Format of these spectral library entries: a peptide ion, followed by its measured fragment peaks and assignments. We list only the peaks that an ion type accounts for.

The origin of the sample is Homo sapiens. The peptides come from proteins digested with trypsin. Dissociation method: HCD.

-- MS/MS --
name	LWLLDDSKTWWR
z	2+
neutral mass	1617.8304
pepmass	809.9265
159.092 <99> [imm W]  175.120 <123> [y1]  199.182 <44> [int. LL-CO]  216.135 <12> [int. SK]  227.177 <34> [int. LL]  272.177 <388> [a2]  300.172 <999> [b2]  342.204 <15> [int. LLD]
361.200 <70> [y2]  413.256 <310> [b3]  457.230 <14> [int. LLDD]  526.342 <12> [b4]  547.275 <129> [y3]  603.805 <101> [y9++]  604.301 <116> [y9++ isotope]  641.363 <16> [b5]
648.328 <193> [y4]  660.342 <312> [y10++]  744.874 <41> [y11-NH3++]  753.381 <183> [y11++]  776.427 <64> [y5]  800.915 <15> [precursor-H2O++]  863.458 <241> [y6]  978.485 <217> [y7]
1072.569 <15> [b9]  1093.511 <501> [y8]  1188.588 <44> [y9-H2O]  1189.553 <19> [y9-NH3]  1206.598 <570> [y9]  1301.674 <18> [y10-H2O]  1319.680 <478> [y10]
Estimated probability: 99%

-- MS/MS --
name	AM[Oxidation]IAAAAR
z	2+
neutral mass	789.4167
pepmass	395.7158
155.082 <276> [b2-CH4SO]  158.093 <50> [y1-NH3]  175.119 <358> [y1]  214.119 <34> [int. AAA]  219.080 <625> [b2]  229.130 <48> [y2-NH3]  246.156 <58> [y2]  256.165 <53> [int. IAA]
268.168 <30> [b3-CH4SO]  300.168 <122> [y3-NH3]  317.194 <122> [y3]  332.164 <46> [b3]  371.205 <36> [y4-NH3]  388.231 <398> [y4]  459.268 <906> [y5]  572.353 <999> [y6]
Estimated probability: 99%

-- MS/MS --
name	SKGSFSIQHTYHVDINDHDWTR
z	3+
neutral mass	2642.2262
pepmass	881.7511
110.071 <999> [imm H]  120.081 <357> [imm F]  136.076 <707> [imm Y]  175.119 <399> [y1]  198.123 <250> [b2-H2O]  199.108 <169> [b2-NH3]  201.123 <182> [int. SI]  216.134 <658> [b2]
235.107 <171> [int. SF]  255.144 <176> [b3-H2O]  462.245 <830> [y3]  577.275 <214> [y4]  635.790 <205> [y10++]  687.329 <308> [b12++]  704.324 <339> [y11++]  714.331 <880> [y5]
736.864 <204> [b13++]  785.859 <157> [y12++]  794.381 <247> [b14++]  829.359 <171> [y6]  875.742 <268> [precursor-H2O+++]  904.904 <379> [y14++]  943.393 <408> [y7]  960.426 <269> [y15-NH3++]
1025.470 <158> [y16++]  1056.487 <554> [y8]  1068.993 <316> [y17++]  1142.511 <509> [y18++]  1171.510 <730> [y9]  1206.041 <271> [y20-NH3++]  1214.562 <687> [y20++]  1270.568 <587> [y10]
1407.633 <465> [y11]  1570.699 <171> [y12]  1671.749 <190> [y13]
Estimated probability: 99%